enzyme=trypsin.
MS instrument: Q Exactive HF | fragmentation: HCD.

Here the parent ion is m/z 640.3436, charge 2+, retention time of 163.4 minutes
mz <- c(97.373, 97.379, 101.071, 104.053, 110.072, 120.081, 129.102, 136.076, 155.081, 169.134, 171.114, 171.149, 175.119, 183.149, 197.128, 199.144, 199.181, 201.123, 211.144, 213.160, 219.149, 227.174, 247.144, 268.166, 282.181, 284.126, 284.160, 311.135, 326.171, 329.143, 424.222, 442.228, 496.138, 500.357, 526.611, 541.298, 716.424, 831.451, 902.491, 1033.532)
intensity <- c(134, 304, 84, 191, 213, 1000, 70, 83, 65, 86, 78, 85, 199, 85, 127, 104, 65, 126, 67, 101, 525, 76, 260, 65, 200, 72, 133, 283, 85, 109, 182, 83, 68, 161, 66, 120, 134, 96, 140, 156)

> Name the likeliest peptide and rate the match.
FVMADTDVLIR
Estimated confidence: 99%
Runners-up: none

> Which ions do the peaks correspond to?
  104.05 imm M
  120.08 imm F
  175.12 y1
  199.18 internal LI-CO
  213.16 internal VL
  219.15 a2
  227.17 internal LI
  247.14 b2
  500.36 y4
  716.42 y6
  831.45 y7
  902.49 y8
  1033.53 y9

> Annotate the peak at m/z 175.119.
The signal at m/z 175.119 is annotated y1: the last residue (R), charge 1+.

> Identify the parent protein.
RIB72 protein (CHLRE_02g091700v5, Q8LKK4), residues 550 to 560.

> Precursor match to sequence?
Error in ppm: +6.6 (calculated m/z 640.3394).

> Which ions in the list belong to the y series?
y1, y4, y6, y7, y8 and y9.